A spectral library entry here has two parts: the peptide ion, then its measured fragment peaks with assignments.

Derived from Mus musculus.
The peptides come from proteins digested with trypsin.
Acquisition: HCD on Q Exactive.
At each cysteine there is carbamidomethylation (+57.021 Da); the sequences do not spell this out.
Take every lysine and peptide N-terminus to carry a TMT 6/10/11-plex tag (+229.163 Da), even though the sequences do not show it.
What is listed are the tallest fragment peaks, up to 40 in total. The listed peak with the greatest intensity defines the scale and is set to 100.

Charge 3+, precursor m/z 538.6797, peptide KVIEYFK
101.071 → 6,
110.071 → 45,
120.081 → 25 immonium F,
136.075 → 18 immonium Y,
173.149 → 8,
176.159 → 6,
186.152 → 7,
188.159 → 6,
189.123 → 7,
222.156 → 6,
230.170 → 100 tag ion,
247.196 → 6,
248.180 → 43,
280.219 → 22,
294.217 → 29 b1^2,
329.754 → 38,
343.751 → 29 b2^2,
353.181 → 6,
376.275 → 43 y1,
386.295 → 18,
400.293 → 14 b3^2,
450.818 → 11,
464.814 → 26 b4^2,
523.343 → 20 y2,
546.345 → 7 b5^2,
546.847 → 8 b5^2 13C,
587.426 → 8 b1,
658.396 → 8,
686.406 → 18 y3,
693.431 → 8,
728.951 → 19,
729.451 → 31,
815.448 → 15 y4,
928.530 → 8 y5,
928.621 → 7 b4,
1028.597 → 6,
1299.771 → 6,
1300.770 → 8,
1304.789 → 6,
1306.780 → 6
Confidence: high, 99%

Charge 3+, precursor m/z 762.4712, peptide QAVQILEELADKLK
101.070 → 8 immonium Q,
102.054 → 5 immonium E,
173.148 → 12,
175.155 → 7,
176.158 → 12,
186.151 → 6,
188.158 → 9,
214.153 → 4,
228.132 → 7 internal-VQ,
230.168 → 100 tag ion,
243.132 → 6 internal-LE,
247.195 → 5,
299.169 → 11 internal-AVQ,
328.697 → 6,
330.231 → 17 a1,
358.226 → 40 b1,
376.273 → 29 y1,
385.239 → 6,
401.268 → 6 a2,
423.809 → 50 y3^2,
429.262 → 35 b2,
481.322 → 5 y4^2,
489.356 → 12 y2,
500.336 → 5 a3,
516.840 → 6 y5^2,
528.330 → 27 b3,
573.382 → 9 y6^2,
637.903 → 5 y7^2,
656.387 → 36 b4,
689.486 → 6,
758.965 → 5 y9^2,
769.470 → 19 b5,
846.610 → 10 y3,
882.553 → 7 b6,
961.636 → 6 y4,
1011.595 → 6 b7,
1032.672 → 8 y5,
1064.634 → 12,
1140.636 → 6 b8,
1439.783 → 4 b11
Confidence: high, 99%

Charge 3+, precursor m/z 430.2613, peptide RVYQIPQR
101.071 → 20 immonium Q,
110.072 → 33,
112.087 → 14 immonium R-NH3,
115.087 → 21,
116.071 → 11,
120.081 → 18,
136.076 → 59 immonium Y,
158.092 → 20 y1-NH3,
175.119 → 100 y1,
193.639 → 17 b1^2,
199.652 → 11,
200.619 → 15 y3^2,
226.118 → 19 internal-PQ,
229.176 → 7,
230.170 → 26 tag ion,
244.129 → 7,
248.181 → 29,
286.151 → 7 y2-NH3,
303.178 → 8 y2,
310.707 → 7,
324.705 → 9 b3^2,
333.218 → 9,
359.212 → 9,
366.177 → 8,
369.245 → 11,
374.737 → 42,
383.204 → 20 y3-NH3,
388.734 → 62 b4^2,
400.230 → 84 y3,
440.318 → 9,
445.276 → 22 b5^2,
468.313 → 33 b2-NH3,
502.315 → 7,
513.315 → 17 y4,
566.323 → 8,
624.346 → 8 y5-NH3,
631.376 → 25 b3-NH3,
648.401 → 14 b3,
759.434 → 17 b4-NH3,
776.462 → 15 b4
Confidence: high, 99%

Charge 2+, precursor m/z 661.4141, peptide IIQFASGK
120.081 → 5 immonium F,
173.149 → 5,
175.118 → 4,
175.156 → 4,
183.149 → 5,
186.152 → 4,
188.159 → 6,
211.144 → 5,
230.170 → 100 tag ion,
242.149 → 4 internal-IQ,
248.180 → 5,
315.259 → 36 a1,
342.269 → 4,
343.253 → 53 b1,
376.275 → 15 y1,
428.343 → 5 a2,
433.296 → 13 y2,
456.337 → 24 b2,
473.364 → 3,
489.359 → 3,
520.328 → 21 y3,
556.400 → 4 a3,
584.395 → 26 b3,
591.365 → 20 y4,
703.468 → 5 a4,
731.463 → 12 b4,
738.433 → 21 y5,
786.418 → 3,
802.500 → 9 b5,
848.480 → 3 y6-H2O,
849.464 → 7 y6-NH3,
866.491 → 14 y6,
889.534 → 4 b6,
979.575 → 19 y7,
998.560 → 3,
1092.663 → 4,
1163.700 → 5,
1164.699 → 13,
1166.710 → 9,
1167.707 → 10
Confidence: high, 99%